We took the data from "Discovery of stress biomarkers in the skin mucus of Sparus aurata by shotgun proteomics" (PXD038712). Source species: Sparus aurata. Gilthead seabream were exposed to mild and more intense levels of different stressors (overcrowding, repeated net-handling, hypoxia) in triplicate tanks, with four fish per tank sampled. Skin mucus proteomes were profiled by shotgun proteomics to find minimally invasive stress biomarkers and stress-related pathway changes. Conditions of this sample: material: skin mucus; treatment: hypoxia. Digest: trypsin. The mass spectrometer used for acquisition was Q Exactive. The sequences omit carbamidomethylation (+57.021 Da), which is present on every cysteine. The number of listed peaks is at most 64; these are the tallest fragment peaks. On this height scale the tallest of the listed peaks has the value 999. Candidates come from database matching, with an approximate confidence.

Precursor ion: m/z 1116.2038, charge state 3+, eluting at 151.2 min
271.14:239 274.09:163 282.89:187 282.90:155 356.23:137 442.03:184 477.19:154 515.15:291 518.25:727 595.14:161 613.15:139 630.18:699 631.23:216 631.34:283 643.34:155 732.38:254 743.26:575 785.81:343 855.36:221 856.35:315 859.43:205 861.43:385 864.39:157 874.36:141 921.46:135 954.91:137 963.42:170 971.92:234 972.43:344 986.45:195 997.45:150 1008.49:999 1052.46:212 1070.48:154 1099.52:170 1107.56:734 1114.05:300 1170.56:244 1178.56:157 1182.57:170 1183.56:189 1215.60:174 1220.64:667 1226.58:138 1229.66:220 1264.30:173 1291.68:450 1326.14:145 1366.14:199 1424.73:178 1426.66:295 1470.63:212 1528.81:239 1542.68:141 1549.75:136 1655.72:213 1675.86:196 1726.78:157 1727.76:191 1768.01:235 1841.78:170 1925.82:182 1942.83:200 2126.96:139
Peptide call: CAGN[-17.0265]EDIITLRAEDNADTLALVFETLNQEK
Confidence in the match: leaning
Fragment annotation:
y8 1008.49
y9 1107.56
y4 518.25
b6 630.18
y10 1220.64
b7 743.26
y11 1291.68
y7 861.43
b18^2+ isotope 972.43
b8 856.35
b13 1426.66
b5 515.15
y5 631.34
y6 732.38
b18^2+ 971.92
b16-NH3^2+ 855.36
b15 1655.72
b10-H2O 1052.46
b18 1942.83
b18-NH3 1925.82
b18-NH3^2+ 963.42
b17 1841.78
b16 1726.78
b10 1070.48
b6-NH3 613.15
b20 2126.96
b11 1226.58
y28-NH3^2+ 1549.75